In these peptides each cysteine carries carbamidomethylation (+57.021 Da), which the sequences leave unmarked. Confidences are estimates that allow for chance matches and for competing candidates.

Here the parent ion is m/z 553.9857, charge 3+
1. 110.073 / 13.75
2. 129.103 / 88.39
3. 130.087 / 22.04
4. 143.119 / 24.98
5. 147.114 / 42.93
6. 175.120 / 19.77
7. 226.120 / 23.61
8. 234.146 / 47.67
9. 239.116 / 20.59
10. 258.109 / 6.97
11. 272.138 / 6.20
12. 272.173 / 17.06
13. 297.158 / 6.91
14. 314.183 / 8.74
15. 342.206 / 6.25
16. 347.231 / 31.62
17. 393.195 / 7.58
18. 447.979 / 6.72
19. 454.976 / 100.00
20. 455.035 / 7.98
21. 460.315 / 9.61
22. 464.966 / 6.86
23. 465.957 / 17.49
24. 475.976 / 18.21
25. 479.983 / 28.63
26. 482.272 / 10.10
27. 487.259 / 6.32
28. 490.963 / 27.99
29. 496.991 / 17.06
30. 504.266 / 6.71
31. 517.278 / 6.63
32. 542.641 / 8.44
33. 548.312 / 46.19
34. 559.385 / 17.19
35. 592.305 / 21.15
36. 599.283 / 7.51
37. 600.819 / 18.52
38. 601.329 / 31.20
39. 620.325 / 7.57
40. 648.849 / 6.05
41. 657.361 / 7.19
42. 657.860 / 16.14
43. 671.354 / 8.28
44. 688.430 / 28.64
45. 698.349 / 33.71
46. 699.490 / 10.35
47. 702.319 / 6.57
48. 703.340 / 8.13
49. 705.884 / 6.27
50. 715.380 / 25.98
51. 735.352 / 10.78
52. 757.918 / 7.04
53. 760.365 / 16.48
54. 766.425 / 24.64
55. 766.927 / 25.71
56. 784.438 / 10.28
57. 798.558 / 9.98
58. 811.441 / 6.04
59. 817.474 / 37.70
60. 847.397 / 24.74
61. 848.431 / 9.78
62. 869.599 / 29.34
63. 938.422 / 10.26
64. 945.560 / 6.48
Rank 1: KGQSSINKEEVILSK
P(correct): 99%
Not ruled out: none
PTMs: none
Precursor mass error: +9.0 ppm
Intensity explained: 50%
Backbone bonds with an ion: 11 of 14
Protein's organism: Homo sapiens
Order taken from the database: G2-Q3, S4-I6
Interpreted peaks: [(129.103, "y1-H2O"), (130.087, "y1-NH3"), (147.114, "y1"), (234.146, "y2"), (297.158, "b3-NH3"), (314.183, "b3"), (342.206, "int EVI"), (347.231, "y3"), (460.315, "y4"), (548.312, "parent-NH3 3+"), (559.385, "y5"), (592.305, "b11-NH3 2+"), (600.819, "b11 2+"), (601.329, "b6"), (648.849, "b12-NH3 2+"), (657.361, "b12 2+"), (688.430, "y6"), (698.349, "b7-NH3"), (715.380, "b7"), (757.918, "y14-NH3 2+"), (766.425, "y14 2+"), (766.927, "y14 2+ M+1"), (817.474, "y7"), (945.560, "y8")]

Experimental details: Sample from Homo sapiens. Enzyme used for proteolysis: trypsin. Which fragmentation method? HCD.